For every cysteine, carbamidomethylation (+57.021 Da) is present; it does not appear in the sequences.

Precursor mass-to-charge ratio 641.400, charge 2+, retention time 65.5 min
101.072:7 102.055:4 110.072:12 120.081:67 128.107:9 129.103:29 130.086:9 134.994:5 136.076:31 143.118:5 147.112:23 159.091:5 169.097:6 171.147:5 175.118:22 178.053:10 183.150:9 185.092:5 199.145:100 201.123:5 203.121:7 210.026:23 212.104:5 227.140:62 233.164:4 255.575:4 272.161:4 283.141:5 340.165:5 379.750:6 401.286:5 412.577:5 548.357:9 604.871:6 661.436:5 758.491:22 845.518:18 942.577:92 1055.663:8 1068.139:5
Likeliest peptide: (ac)-ALLPSPLFLIR (confidence 0.99)
Mods: acetylation on the N-terminus | Calculated monoisotopic mass: 1280.7856 Da | Matched intensity: 63% | Protein match: Spermatogenesis-associated protein 31D1 (SPATA31D1, Q6ZQQ2) | Order taken from the database: A1-L2
Marked peaks:
101.072 7 unknown
102.055 4 unknown
110.072 12 unknown
120.081 67 F immonium
128.107 9 unknown
129.103 29 unknown
130.086 9 unknown
134.994 5 unknown
136.076 31 unknown
143.118 5 unknown
147.112 23 unknown
159.091 5 unknown
169.097 6 unknown
171.147 5 unknown
175.118 22 y1
178.053 10 unknown
183.150 9 unknown
185.092 5 int PS
199.145 100 a2
201.123 5 unknown
203.121 7 unknown
210.026 23 unknown
212.104 5 unknown
227.140 62 b2
233.164 4 unknown
255.575 4 unknown
272.161 4 unknown
283.141 5 unknown
340.165 5 unknown
379.750 6 y6++
401.286 5 y3
412.577 5 unknown
548.357 9 y4
604.871 6 unknown
661.436 5 y5
758.491 22 y6
845.518 18 y7
942.577 92 y8
1055.663 8 y9
1068.139 5 unknown

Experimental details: Origin (species): Homo sapiens. The sample: material: ejaculated spermatozoa. Proteins were proteolysed with trypsin. These are HCD spectra.